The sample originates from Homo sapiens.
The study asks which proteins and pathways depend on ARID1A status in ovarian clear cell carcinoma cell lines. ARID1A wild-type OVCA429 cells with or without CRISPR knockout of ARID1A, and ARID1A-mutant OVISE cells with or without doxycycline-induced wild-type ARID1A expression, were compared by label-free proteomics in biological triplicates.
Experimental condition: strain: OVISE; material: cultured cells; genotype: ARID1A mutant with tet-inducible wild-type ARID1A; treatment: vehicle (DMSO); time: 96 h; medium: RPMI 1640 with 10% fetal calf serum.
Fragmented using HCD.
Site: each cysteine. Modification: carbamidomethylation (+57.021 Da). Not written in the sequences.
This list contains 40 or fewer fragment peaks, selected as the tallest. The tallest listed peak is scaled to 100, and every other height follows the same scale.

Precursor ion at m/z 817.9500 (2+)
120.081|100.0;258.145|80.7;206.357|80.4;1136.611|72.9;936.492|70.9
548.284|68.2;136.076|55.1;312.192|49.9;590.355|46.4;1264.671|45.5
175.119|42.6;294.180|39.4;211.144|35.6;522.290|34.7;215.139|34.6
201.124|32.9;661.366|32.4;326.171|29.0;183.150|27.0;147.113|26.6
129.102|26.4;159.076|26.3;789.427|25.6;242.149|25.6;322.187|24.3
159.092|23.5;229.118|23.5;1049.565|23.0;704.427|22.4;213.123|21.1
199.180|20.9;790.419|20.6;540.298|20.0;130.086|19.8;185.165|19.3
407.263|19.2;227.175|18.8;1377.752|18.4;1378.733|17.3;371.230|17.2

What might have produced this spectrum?
SAVIQSLFQLPEFR [0.99]

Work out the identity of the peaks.
175.119 = y1; 322.187 = y2; 548.284 = y4; 661.366 = y5; 789.427 = y6; 936.492 = y7; 1136.611 = y9; 1264.671 = y10; 1377.752 = y11; 159.076 = b2; 258.145 = b3; 371.230 = b4; 183.150 = internal LP-CO; 201.124 = internal SL; 211.144 = internal LP; 242.149 = internal IQ; 120.081 = imm. F

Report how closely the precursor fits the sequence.
m/z (calc) = 817.9487; error = +1.6 ppm.

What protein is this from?
Ubiquitin carboxyl-terminal hydrolase 28 (USP28, Q96RU2), residues 174 to 187.

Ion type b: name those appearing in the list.
b2, b3 and b4.

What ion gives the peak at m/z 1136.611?
Ion y9 is the peak at m/z 1136.611: the last 9 residues (SLFQLPEFR), charge 1+.